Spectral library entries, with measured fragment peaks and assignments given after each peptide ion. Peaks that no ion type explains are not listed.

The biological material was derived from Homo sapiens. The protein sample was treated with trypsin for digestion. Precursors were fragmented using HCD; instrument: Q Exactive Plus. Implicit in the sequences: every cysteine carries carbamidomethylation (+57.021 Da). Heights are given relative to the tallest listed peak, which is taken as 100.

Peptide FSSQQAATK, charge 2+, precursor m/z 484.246
120.081 : 100 immonium F | 207.112 : 30 a(2) | 129.102 : 25 y(1)-H2O | 84.081 : 21 immonium K-NH3 | 147.113 : 18 y(1) | 733.382 : 16 y(7) | 235.107 : 12 b(2) | 820.415 : 11 y(8) | 130.086 : 10 y(1)-NH3 | 101.071 : 7 immonium Q
518.295 : 5 y(5) | 74.061 : 3 immonium T | 390.235 : 3 y(4) | 248.160 : 3 y(2) | 217.097 : 3 b(2)-H2O | 216.098 : 3 int(SQ) | 84.045 : 3 immonium Q-NH3 | 629.319 : 2 y(6)-NH3 | 319.198 : 2 y(3)
Confidence: 99%

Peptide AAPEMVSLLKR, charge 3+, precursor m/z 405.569
86.097 : 100 immonium L/I | 115.087 : 52 a(2) | 84.081 : 43 immonium K-NH3 | 143.081 : 31 b(2) | 175.119 : 28 y(1) | 616.414 : 24 y(5) | 358.209 : 24 y(9)(3+) | 416.297 : 19 y(3) | 846.515 : 16 y(7) | 715.486 : 14 y(6)
479.283 : 12 y(8)-H2O(2+) | 423.764 : 11 y(7)(2+) | 488.291 : 10 y(8)(2+) | 358.143 : 10 int(PEM) | 303.214 : 9 y(2) | 536.810 : 9 y(9)(2+) | 104.053 : 8 immonium M | 975.555 : 8 y(8) | 84.045 : 7 immonium E-H2O | 529.380 : 5 y(4)
102.055 : 3 immonium E | 544.245 : 3 int(PEMVS)
Confidence: 99%

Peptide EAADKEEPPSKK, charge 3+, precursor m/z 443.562
129.102 : 100 y(1)-H2O | 459.293 : 74 y(4) | 278.676 : 61 y(5)(2+) | 556.347 : 59 y(5) | 102.055 : 55 a(1) | 147.113 : 45 y(1) | 755.319 : 33 b(7)-H2O | 626.277 : 32 b(6)-H2O | 130.086 : 24 y(1)-NH3 | 173.092 : 17 a(2)
564.796 : 17 y(10)(2+) | 183.076 : 17 b(2)-H2O | 437.892 : 15 precursor-NH3(3+) | 387.185 : 13 int(KEE) | 362.238 : 13 y(3) | 437.558 : 13 precursor-H2O(3+) | 313.188 : 13 int(PSK) | 269.672 : 12 y(5)-H2O(2+) | 216.134 : 12 int(SK) | 244.129 : 11 a(3)
410.240 : 10 int(PPSK) | 441.283 : 10 y(4)-H2O | 275.208 : 10 y(2) | 471.766 : 9 y(8)(2+) | 334.191 : 9 y(6)-H2O(2+) | 230.149 : 8 y(4)(2+) | 254.114 : 7 b(3)-H2O | 538.328 : 7 y(5)-H2O | 502.215 : 6 int(DKEE) | 600.321 : 6 y(11)(2+)
529.280 : 4 y(9)(2+) | 185.091 : 4 int(PS) | 369.137 : 4 b(4)-H2O | 667.376 : 4 y(6)-H2O | 373.172 : 4 int(DKE) | 591.801 : 4 y(11)-NH3(2+) | 520.272 : 3 y(9)-H2O(2+) | 814.427 : 3 y(7) | 555.790 : 3 y(10)-H2O(2+) | 195.113 : 3 int(PP)
201.086 : 3 b(2) | 101.107 : 2 immonium K | 187.072 : 2 int(AD) | 157.097 : 2 int(PS-CO)
Confidence: 99%